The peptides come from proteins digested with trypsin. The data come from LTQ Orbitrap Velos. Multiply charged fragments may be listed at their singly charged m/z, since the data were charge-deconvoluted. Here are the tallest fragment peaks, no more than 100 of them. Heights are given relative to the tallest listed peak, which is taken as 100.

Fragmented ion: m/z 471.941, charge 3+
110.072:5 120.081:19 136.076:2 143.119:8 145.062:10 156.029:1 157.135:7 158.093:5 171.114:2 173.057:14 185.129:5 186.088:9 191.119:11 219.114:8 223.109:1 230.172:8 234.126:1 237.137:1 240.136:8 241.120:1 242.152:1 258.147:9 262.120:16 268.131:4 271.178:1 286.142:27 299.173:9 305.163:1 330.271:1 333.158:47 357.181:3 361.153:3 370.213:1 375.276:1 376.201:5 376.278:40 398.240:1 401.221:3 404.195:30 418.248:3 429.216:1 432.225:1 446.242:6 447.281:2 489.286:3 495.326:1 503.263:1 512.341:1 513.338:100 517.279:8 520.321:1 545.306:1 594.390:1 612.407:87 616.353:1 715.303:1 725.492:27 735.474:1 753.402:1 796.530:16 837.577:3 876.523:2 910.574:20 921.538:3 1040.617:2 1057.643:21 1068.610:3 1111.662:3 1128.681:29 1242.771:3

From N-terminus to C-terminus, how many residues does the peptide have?
Its length is 11 residues.

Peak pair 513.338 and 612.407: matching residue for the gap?
The step is 99.069; valine (V) has residue mass 99.068 and matches it.

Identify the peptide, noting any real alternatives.
DGLAFNAIVHK[+229.1629], probability 99%

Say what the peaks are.
110.072: Imm-H
120.081: Imm-F
143.119: internal GL-CO
145.062: a2
157.135: internal LA-CO
158.093: internal NA-CO
171.114: internal GL
173.057: b2
185.129: internal LA
186.088: internal NA
191.119: internal AF-CO
219.114: internal AF
230.172: whole tag
234.126: internal FN-CO
237.137: internal VH
242.152: internal GLA
258.147: a3
262.120: internal FN
268.131: b3-H2O
286.142: b3
299.173: internal NAI
333.158: internal AFN
357.181: b4
376.278: y1
398.240: internal NAIV
404.195: internal AFNA
446.242: internal LAFN
447.281: y6-NH3²⁺
495.326: y2-H2O
513.338: y2
612.407: y3
725.492: y4
796.530: y5
910.574: y6
1040.617: y7-NH3
1057.643: y7
1111.662: y8-NH3
1128.681: y8